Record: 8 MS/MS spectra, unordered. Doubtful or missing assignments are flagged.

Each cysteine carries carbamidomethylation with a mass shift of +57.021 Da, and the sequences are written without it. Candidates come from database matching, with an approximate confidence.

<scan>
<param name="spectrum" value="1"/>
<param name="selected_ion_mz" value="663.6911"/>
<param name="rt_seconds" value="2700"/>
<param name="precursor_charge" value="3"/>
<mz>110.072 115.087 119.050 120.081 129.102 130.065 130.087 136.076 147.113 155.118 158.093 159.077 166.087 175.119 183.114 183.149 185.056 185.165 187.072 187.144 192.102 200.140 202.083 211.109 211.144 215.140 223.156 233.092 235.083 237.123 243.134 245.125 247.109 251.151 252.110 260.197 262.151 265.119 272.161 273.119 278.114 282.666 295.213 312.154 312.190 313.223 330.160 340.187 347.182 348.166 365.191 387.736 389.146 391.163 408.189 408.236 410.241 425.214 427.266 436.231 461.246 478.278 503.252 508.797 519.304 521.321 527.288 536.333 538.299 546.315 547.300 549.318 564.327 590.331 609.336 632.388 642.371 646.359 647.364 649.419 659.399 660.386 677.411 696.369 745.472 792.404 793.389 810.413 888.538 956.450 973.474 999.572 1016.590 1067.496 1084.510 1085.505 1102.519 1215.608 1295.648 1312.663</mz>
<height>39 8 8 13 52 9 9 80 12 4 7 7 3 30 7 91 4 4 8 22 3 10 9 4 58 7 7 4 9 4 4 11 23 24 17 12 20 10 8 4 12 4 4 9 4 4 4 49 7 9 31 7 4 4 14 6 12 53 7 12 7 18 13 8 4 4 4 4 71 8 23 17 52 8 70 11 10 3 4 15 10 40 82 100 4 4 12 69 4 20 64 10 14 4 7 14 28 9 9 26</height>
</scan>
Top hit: KALNHLPLEYNSALYSR
P(correct): 0.99
Alternatives: nothing close
Modifications: none; Elemental formula: C90H141N25O26; Theoretical neutral mass: 1988.0480 Da; Intensity explained: 80%; Organism: Homo sapiens
Ion assignments:
175.119  y1
262.151  y2
425.214  y3
538.299  y4
609.336  y5
696.369  y6
810.413  y7
973.474  y8
1102.519  y9
1215.608  y10
1312.663  y11
200.140  b2
313.223  b3
427.266  b4
564.327  b5
282.666  b5(2+)
677.411  b6
387.736  b7(2+)
1016.590  b9
508.797  b9(2+)
590.331  b10(2+)
158.093  y1-NH3
245.125  y2-NH3
408.189  y3-NH3
792.404  y7-H2O
793.389  y7-NH3
956.450  y8-NH3
1084.510  y9-H2O
183.114  b2-NH3
295.213  b3-H2O
410.241  b4-NH3
546.315  b5-H2O
547.300  b5-NH3
659.399  b6-H2O
660.386  b6-NH3
999.572  b9-NH3
536.333  a5
649.419  a6
159.077  int SA
183.149  int LP-CO
202.083  int NS
211.144  int LP
215.140  int LE-CO
223.156  int HL-CO
243.134  int LE
251.151  int HL
252.110  int NH
272.161  int SAL
273.119  int NSA
278.114  int YN
340.187  int PLE
365.191  int LNH
436.231  int ALNH
478.278  int LNHL
503.252  int PLEY
110.072  imm H
136.076  imm Y

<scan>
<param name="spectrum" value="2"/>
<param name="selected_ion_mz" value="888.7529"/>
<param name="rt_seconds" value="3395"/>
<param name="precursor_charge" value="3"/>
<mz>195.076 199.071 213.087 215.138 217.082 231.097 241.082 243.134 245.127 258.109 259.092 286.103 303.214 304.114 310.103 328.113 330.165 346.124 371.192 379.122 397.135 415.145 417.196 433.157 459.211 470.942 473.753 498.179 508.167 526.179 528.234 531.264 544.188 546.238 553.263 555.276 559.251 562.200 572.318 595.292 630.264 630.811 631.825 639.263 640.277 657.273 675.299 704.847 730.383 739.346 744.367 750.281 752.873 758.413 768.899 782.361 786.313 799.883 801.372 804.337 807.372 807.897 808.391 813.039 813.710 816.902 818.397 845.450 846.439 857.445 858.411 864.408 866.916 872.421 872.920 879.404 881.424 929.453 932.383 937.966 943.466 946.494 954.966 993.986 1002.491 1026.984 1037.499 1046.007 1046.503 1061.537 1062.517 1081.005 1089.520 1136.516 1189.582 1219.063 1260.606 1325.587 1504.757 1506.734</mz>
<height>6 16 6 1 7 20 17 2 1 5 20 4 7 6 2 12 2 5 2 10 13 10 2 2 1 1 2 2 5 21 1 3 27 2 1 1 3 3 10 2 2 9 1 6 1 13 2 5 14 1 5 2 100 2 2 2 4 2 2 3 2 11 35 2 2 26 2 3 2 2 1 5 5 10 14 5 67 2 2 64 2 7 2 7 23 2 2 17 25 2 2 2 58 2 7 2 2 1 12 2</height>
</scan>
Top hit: VKEESSELEQPFAQDTSSVGPDRK picked at isotope +1
P(correct): 0.90
Alternatives: nothing close
Modifications: none; Elemental formula: C112H179N31O44; Theoretical neutral mass: 2662.2722 Da; Intensity explained: 76%
Ion assignments:
303.214  y2
572.318  y5
758.413  y7
845.450  y8
946.494  y9
473.753  y9(2+)
1061.537  y10
531.264  y10(2+)
1189.582  y11
595.292  y11(2+)
1260.606  y12
630.811  y12(2+)
1504.757  y14
752.873  y14(2+)
816.902  y15(2+)
881.424  y16(2+)
937.966  y17(2+)
1002.491  y18(2+)
1046.007  y19(2+)
1089.520  y20(2+)
1046.503  b19(2+)
371.192  y7-NH3(2+)
929.453  y9-NH3
744.367  y14-NH3(2+)
807.897  y15-H2O(2+)
808.391  y15-NH3(2+)
872.421  y16-H2O(2+)
872.920  y16-NH3(2+)
993.986  y18-NH3(2+)
1081.005  y20-NH3(2+)
555.276  b5-H2O
1037.499  b19-H2O(2+)
199.071  int ES-H2O
213.087  int PD
215.138  int EL-CO
217.082  int ES
231.097  int EE-CO
241.082  int EE-H2O
243.134  int EL
245.127  int PF
258.109  int EQ
259.092  int EE
286.103  int ESS-H2O
304.114  int ESS
328.113  int EES-H2O
330.165  int SEL
346.124  int EES
417.196  int SSEL
433.157  int EESS
459.211  int SELE
559.251  int PFAQD

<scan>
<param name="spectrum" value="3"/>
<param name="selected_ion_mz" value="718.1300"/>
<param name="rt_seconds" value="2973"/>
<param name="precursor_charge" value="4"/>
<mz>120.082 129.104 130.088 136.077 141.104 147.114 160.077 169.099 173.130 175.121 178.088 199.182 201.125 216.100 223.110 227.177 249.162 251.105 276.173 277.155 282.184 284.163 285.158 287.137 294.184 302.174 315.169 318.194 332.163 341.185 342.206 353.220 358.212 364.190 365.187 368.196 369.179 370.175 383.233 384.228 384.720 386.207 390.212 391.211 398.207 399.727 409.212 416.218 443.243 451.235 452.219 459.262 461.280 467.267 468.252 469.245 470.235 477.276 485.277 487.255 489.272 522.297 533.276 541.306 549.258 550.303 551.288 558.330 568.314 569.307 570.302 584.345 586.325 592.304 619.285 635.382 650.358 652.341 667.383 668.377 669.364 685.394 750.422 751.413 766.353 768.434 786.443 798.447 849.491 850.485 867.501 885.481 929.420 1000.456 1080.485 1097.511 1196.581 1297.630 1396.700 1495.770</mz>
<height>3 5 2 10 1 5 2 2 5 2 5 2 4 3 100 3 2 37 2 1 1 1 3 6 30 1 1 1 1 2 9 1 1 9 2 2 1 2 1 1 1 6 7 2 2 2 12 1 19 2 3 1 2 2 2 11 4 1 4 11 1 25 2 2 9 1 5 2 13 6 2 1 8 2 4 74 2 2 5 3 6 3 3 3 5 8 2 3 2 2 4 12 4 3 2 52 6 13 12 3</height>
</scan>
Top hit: [Acetyl]-IAEAYLGKTVTNAVVTVPAYFNDSQR
P(correct): 0.90
Alternatives: nothing close
Modifications: acetylation on the N-terminus; Elemental formula: C129H201N33O41; Theoretical neutral mass: 2868.4658 Da; Intensity explained: 26%; Organism: Homo sapiens
Ion assignments:
175.121  y1
390.212  y3
619.285  y5
766.353  y6
929.420  y7
1000.456  y8
1097.511  y9
549.258  y9(2+)
1196.581  y10
1297.630  y11
1396.700  y12
1495.770  y13
1080.485  y9-NH3
409.212  b4-H2O
586.325  b11-H2O(2+)
284.163  int TVT-H2O
285.158  int NAV
287.137  int TNA
302.174  int TVT
315.169  int VTN
332.163  int PAY
384.228  int NAVV
386.207  int VTNA
416.218  int TVTN
120.082  imm F
136.077  imm Y

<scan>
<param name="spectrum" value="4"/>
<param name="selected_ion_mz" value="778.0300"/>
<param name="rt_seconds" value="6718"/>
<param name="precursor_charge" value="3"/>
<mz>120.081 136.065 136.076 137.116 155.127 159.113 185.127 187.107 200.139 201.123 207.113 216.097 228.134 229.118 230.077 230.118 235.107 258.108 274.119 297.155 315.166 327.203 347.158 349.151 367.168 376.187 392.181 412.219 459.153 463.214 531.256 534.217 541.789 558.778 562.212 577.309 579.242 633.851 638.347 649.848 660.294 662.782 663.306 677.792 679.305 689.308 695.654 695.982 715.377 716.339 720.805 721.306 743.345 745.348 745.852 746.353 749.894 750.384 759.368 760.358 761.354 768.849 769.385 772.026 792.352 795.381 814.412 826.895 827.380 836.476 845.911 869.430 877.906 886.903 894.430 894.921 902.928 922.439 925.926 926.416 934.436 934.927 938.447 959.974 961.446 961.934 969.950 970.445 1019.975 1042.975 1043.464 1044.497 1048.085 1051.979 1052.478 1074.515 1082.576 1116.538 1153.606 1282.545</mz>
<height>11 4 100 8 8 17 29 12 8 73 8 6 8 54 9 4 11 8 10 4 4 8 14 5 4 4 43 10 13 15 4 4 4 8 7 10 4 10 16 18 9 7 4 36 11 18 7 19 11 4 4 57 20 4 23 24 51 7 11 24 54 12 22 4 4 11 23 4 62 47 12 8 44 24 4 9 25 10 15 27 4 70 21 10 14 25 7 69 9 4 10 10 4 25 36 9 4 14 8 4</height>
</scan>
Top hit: DLYANTVLSGGSTMYPGIADRM
P(correct): 0.60
Alternatives: nothing close
Ion assignments:
759.368  y7
922.439  y8
1052.478  y20(2+)
229.118  b2
392.181  b3
463.214  b4
869.430  y17-H2O(2+)
926.416  y18-H2O(2+)
961.934  y19-H2O(2+)
1043.464  y20-H2O(2+)
660.294  b6-H2O
760.358  b7-NH3
1074.515  b11-NH3
201.123  a2
772.026  precursor-H2O(3+)
297.155  int NTV-H2O
315.166  int NTV
136.076  imm Y

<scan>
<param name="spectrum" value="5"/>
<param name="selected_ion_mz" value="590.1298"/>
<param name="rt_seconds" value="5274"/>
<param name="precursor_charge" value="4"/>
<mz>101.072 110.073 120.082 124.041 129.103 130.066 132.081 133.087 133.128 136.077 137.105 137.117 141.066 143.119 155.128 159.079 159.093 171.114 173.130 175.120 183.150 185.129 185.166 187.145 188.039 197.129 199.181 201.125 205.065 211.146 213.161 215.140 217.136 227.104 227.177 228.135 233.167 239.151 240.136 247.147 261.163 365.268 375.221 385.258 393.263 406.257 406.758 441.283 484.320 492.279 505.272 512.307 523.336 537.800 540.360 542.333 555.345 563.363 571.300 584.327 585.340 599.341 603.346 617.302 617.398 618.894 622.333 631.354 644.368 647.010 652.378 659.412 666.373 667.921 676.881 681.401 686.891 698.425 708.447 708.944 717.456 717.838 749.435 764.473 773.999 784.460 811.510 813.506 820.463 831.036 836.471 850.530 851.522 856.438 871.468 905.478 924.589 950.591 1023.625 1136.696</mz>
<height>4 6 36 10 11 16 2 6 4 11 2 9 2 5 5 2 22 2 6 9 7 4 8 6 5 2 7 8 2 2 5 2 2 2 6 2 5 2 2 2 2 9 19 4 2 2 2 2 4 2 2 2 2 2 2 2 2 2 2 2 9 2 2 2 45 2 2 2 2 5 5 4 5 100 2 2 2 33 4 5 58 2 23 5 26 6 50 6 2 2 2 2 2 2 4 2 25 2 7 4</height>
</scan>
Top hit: KQLASGLLLVTGPLVLNRVPLR
P(correct): 0.99
Alternatives: nothing close
Modifications: none; Elemental formula: C108H193N31O27; Theoretical neutral mass: 2356.4682 Da; Intensity explained: 63%; Organism: Homo sapiens
Ion assignments:
175.120  y1
385.258  y3
540.360  y9(2+)
617.398  y11(2+)
667.921  y12(2+)
717.456  y13(2+)
773.999  y14(2+)
441.283  b4
585.340  b6
698.425  b7
811.510  b8
406.257  b8(2+)
924.589  b9
850.530  y7-NH3
659.412  y12-NH3(2+)
708.447  y13-H2O(2+)
708.944  y13-NH3(2+)
950.591  y18-NH3(2+)
239.151  b2-H2O
240.136  b2-NH3
120.082  b2-H2O(2+)
681.401  b7-NH3
141.066  int AS-H2O
143.119  int GL-CO
159.079  int AS
171.114  int GL
173.130  int VT-CO
183.150  int PL-CO
185.129  int LA
185.166  int LV-CO
197.129  int VP
199.181  int LL-CO
201.125  int VT
211.146  int PL
213.161  int LV
227.177  int LL
228.135  int LN
101.072  imm Q
406.758  b8(2+) isotope

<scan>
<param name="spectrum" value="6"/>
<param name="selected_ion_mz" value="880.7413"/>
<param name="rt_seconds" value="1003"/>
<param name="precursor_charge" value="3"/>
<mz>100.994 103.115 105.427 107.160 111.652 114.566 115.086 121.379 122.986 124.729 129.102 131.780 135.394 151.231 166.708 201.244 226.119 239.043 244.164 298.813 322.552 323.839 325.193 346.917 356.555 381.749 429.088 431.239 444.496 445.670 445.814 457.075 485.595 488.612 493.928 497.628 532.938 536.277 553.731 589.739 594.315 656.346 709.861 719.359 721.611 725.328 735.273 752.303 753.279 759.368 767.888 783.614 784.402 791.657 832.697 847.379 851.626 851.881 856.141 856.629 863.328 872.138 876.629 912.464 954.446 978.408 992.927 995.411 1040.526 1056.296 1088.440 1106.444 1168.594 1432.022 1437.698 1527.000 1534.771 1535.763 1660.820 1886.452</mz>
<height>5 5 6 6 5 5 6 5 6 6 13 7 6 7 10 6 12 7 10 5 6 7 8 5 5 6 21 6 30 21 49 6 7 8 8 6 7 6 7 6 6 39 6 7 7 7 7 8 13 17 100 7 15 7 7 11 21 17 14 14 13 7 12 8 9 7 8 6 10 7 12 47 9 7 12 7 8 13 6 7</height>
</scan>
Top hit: EN[Deamidated]GHGEQQPQPPATQQQQPQQQR
P(correct): 0.80
Alternatives: ENGHGEQ[Deamidated]QPQPPATQQQQPQQQR [0.10]
Organism: Homo sapiens
Ion assignments (top candidate):
431.239  y3
656.346  y5
784.402  y6
912.464  y7
1040.526  y8
1168.594  y9
1437.698  y12
719.359  y12(2+)
1534.771  y13
767.888  y13(2+)
753.279  b7
978.408  b9
1106.444  b10
553.731  b10(2+)
992.927  b18(2+)
759.368  y13-NH3(2+)
735.273  b7-H2O
863.328  b8-H2O
1088.440  b10-H2O
1535.763  y13 isotope

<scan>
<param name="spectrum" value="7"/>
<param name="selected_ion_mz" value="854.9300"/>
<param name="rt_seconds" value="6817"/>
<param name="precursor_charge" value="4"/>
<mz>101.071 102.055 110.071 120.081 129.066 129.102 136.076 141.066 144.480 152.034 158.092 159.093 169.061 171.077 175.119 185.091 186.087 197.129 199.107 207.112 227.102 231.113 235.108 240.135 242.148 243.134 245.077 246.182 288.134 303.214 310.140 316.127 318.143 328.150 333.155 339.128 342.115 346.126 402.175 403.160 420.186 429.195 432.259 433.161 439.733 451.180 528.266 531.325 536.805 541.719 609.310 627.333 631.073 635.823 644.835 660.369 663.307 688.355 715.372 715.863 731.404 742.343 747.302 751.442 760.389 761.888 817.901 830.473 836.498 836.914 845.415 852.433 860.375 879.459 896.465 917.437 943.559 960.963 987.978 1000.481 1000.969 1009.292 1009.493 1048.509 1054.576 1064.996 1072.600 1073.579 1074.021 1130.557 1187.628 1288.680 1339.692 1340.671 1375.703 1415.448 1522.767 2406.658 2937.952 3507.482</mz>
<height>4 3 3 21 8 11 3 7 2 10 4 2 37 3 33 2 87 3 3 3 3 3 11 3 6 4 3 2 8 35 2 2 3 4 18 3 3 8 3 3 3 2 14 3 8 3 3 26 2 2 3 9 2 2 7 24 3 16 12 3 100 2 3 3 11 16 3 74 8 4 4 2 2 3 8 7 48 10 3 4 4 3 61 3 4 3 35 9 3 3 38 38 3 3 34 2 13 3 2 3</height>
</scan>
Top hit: [Carbamyl]-CSEEVIKHLIMAVRGQFSTDELVAEVEKR
P(correct): 0.90
Alternatives: nothing close
Modifications: carbamylation on the N-terminus; Elemental formula: C146H242N42O48S2; Theoretical neutral mass: 3415.7228 Da; Intensity explained: 66%; Organism: Homo sapiens
Ion assignments:
175.119  y1
303.214  y2
432.259  y3
531.325  y4
660.369  y5
731.404  y6
830.473  y7
943.559  y8
1072.600  y9
536.805  y9(2+)
1187.628  y10
1288.680  y11
644.835  y11(2+)
1375.703  y12
688.355  y12(2+)
1522.767  y13
761.888  y13(2+)
158.092  y1-NH3
186.087  int GQ
207.112  int FS-CO
235.108  int FS
243.134  int EL
245.077  int DE
333.155  int GQF
346.126  int SEE
420.186  int GQFS
429.195  int AEVE
451.180  int FSTD
101.071  imm Q
102.055  imm E
110.071  imm H
120.081  imm F

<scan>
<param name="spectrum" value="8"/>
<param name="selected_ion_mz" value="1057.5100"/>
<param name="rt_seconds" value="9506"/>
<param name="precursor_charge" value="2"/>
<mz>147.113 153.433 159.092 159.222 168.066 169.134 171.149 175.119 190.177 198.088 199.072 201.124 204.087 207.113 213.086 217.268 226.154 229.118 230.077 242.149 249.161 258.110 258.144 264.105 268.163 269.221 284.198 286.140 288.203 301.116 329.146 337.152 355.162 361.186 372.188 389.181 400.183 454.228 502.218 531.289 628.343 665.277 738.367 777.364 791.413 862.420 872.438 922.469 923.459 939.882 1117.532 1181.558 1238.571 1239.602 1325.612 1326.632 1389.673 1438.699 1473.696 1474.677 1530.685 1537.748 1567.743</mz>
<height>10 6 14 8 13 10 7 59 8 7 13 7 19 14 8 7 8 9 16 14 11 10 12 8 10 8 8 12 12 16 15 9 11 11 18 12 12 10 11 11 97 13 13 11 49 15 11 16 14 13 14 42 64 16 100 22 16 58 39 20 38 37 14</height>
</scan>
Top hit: LYANN[Deamidated]VLSGGTTMYPGIADR
P(correct): 0.60
Alternatives: LYAN[Deamidated]NVLSGGTTMYPGIADR [0.30]
Ion assignments (top candidate):
175.119  y1
361.186  y3
531.289  y5
628.343  y6
791.413  y7
1181.558  y11
1238.571  y12
1325.612  y13
1438.699  y14
1537.748  y15
249.161  a2
201.124  int LS
230.077  int NN[Deamidated]
242.149  int GIA
258.144  int LSG
268.163  int PGI
301.116  int ANN[Deamidated]
329.146  int NN[Deamidated]V
400.183  int ANN[Deamidated]V
454.228  int PGIAD

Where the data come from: Derived from Homo sapiens. Which fragmentation method? HCD.